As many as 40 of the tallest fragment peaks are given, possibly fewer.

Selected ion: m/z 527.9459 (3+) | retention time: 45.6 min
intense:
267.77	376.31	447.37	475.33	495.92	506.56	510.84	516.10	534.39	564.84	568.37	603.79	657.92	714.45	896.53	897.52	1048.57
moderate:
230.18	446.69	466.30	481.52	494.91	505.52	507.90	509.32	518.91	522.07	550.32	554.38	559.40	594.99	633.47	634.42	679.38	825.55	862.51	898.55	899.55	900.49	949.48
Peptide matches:
- GPLWNHEDVSAK(+229.16), 0.99
Modified residues: a TMT 6/10/11-plex tag on K12; Monoisotopic mass: 1580.8150 Da; Mass error: +0.6 ppm; From protein: Protein furry homolog-like (FRYL, O94915)
What each peak is: y1 376.31; y3 534.39; y2 447.37; y9^2 657.92; b5 or b10^2 568.37; b11^2 603.79; y10^2 714.45; b8^2 475.33; y3^2 267.77; y8^2 564.84; b9 1048.57; precursor-H2O^3 522.07; b10-H2O^2 559.40; b11-H2O^2 594.99; b8 949.48; b5-H2O 550.32; y7^2 507.90; y11^3 509.32; y4 633.47; b8-H2O^2 466.30

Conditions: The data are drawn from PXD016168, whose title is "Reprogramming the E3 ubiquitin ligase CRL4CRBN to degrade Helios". Taxonomy: Homo sapiens. Sample conditions: run type: fraction series; strain: Jurkat; material: cells; health: T-cell acute lymphoblastic leukemia cell line; time: 4 hours; tmt channels: vehicle (DMSO) x3, ALV1 1 µM, ALV2 1 µM; fraction: 19. The protease used was trypsin. The spectra come from Orbitrap Fusion Lumos, and fragmentation was by CID. Fragment m/z values are accurate only to about 0.5.